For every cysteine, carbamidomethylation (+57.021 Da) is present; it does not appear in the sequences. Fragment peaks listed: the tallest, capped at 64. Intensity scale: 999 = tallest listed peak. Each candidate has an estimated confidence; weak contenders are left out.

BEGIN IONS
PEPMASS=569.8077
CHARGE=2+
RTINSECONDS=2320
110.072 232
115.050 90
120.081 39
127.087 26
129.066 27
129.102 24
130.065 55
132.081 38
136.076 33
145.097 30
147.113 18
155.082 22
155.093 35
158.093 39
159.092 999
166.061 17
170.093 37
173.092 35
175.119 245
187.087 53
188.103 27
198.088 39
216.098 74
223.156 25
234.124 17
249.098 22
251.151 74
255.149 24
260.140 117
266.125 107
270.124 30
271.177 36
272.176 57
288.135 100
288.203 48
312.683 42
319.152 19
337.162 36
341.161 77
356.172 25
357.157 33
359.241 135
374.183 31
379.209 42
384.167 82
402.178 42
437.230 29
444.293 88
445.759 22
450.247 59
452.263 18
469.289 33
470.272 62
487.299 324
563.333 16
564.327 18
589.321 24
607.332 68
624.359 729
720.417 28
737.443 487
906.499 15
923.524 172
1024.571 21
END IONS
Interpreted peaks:
* 175.12 = y1
* 288.20 = y2
* 359.24 = y3
* 487.30 = y4
* 624.36 = y5
* 312.68 = y5 2+
* 737.44 = y6
* 923.52 = y7
* 1024.57 = y8
* 115.05 = b1
* 216.10 = b2
* 402.18 = b3
* 158.09 = y1-NH3
* 271.18 = y2-NH3
* 469.29 = y4-H2O
* 470.27 = y4-NH3
* 607.33 = y5-NH3
* 720.42 = y6-NH3
* 906.50 = y7-NH3
* 198.09 = b2-H2O
* 384.17 = b3-H2O
* 188.10 = a2
* 374.18 = a3
* 223.16 = internal LH-CO
* 251.15 = internal LH
* 260.14 = internal TW-CO
* 266.13 = internal HQ
* 270.12 = internal TW-H2O
* 288.14 = internal TW
* 337.16 = internal HQA
* 379.21 = internal LHQ
* 437.23 = internal WLH
* 450.25 = internal LHQA
* 110.07 = imm(H)
* 159.09 = imm(W)
Best hit: (carb)-ATWLHQALR
Conf.: confident
Modifications: carbamylation on the N-terminus | Chemical formula: C51H79N17O13 | Explained intensity: 83% | Measured neutral mass: 1137.601 Da

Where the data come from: The sample material stems from Homo sapiens. Enzymatic digestion was performed using trypsin. Fragmentation method: HCD.